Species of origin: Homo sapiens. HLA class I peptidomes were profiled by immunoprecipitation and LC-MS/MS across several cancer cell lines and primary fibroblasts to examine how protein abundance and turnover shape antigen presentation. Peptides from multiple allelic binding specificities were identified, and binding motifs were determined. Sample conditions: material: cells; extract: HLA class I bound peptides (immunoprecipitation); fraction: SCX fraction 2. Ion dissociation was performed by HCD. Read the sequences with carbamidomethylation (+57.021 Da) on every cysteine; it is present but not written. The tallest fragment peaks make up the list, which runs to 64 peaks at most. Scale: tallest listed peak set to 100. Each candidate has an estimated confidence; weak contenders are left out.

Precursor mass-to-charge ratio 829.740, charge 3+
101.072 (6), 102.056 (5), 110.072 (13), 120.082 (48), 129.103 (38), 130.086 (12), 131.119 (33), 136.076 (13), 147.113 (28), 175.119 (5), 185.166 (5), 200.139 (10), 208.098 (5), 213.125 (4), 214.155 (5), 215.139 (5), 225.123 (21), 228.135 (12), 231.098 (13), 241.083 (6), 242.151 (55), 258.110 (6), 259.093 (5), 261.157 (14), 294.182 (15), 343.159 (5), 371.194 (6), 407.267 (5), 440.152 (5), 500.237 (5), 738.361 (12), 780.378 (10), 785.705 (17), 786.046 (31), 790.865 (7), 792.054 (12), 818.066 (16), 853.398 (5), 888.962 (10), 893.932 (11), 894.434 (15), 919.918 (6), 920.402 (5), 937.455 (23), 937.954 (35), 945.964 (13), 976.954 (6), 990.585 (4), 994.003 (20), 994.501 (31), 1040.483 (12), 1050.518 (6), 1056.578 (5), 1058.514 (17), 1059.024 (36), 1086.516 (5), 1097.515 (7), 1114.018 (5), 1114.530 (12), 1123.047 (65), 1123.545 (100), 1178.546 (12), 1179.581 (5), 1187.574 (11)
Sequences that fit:
#1 IQEELSALRAEHQ(deam)QDSEDLFK, probability 55%
#2 IQEELSALRAEHQQ(deam)DSEDLFK, probability 40%
#3 IQEELSALRAEHQQDSEDLFK at M+1, probability 5%
Source protein: SUN domain-containing protein 2 (SUN2, Q9UH99)
Protein positions: 355-375
Species: Homo sapiens
Interpreted peaks, taking the likeliest candidate: [(147.113, "y1 +K"), (294.182, "y2 +F"), (407.267, "y3 +L"), (738.361, "y6 +SED"), (853.398, "y7 +D"), (894.434, "y15^2"), (937.954, "y16^2 +S"), (994.501, "y17^2 +L"), (1059.024, "y18^2 +E"), (1123.545, "y19^2 +E"), (1187.574, "y20^2 +Q"), (242.151, "b2 +IQ"), (371.194, "b3 +E"), (500.237, "b4 +E"), (1097.515, "b19^2"), (129.103, "y1-H2O"), (130.086, "y1-NH3"), (1114.530, "y19-H2O^2"), (1178.546, "y20-H2O^2"), (225.123, "b2-NH3"), (214.155, "a2"), (231.098, "internal EE-CO"), (241.083, "internal EE-H2O"), (258.110, "internal QE"), (259.093, "internal EE"), (101.072, "imm Q"), (102.056, "imm E"), (110.072, "imm H"), (120.082, "imm F")]